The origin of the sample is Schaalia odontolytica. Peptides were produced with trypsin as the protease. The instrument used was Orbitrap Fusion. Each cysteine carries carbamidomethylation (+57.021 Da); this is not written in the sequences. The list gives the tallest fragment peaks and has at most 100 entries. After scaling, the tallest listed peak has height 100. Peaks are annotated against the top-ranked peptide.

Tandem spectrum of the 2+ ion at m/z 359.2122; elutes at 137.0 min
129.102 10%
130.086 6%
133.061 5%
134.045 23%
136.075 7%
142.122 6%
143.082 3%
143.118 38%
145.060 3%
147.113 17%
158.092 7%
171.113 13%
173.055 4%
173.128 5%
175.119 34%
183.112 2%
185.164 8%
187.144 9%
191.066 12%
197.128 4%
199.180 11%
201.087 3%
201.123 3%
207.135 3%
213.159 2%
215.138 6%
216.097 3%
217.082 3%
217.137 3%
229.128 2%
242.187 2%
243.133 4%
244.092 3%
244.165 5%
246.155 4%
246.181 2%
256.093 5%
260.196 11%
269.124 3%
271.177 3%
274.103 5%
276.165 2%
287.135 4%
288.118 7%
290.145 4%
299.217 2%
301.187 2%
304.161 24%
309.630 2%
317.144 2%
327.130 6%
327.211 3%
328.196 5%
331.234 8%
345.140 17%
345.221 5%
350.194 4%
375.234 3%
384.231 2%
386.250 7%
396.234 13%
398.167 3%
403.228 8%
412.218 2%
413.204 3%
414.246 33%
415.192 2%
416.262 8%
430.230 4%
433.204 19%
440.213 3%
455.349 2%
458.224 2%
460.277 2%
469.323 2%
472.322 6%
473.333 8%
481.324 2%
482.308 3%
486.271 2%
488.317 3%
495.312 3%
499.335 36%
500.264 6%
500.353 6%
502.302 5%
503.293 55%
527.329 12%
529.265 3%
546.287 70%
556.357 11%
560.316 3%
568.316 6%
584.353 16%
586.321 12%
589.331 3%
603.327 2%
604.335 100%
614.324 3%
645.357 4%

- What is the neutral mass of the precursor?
  First m/z − 1.00728, then × 2: 716.410 Da.

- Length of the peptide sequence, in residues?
  7 amino acid residues.

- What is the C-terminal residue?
  K, that is, lysine.

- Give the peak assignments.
  * 147.11 = y1+
* 260.20 = y2+
* 331.23 = y3+
* 460.28 = y4+
* 604.34 = y6+
* 171.11 = b2+
* 458.22 = b5+
* 129.10 = y1-H2O+
* 130.09 = y1-NH3+
* 242.19 = y2-H2O+
* 586.32 = y6-H2O+
* 440.21 = b5-H2O+
* 143.12 = a2+
* 430.23 = a5+
* 256.09 = internal-GSE-H2O
* 274.10 = internal-GSE
* 288.12 = internal-SEA
* 345.14 = internal-GSEA

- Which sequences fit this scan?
  LGSEALK
P(correct): 0.99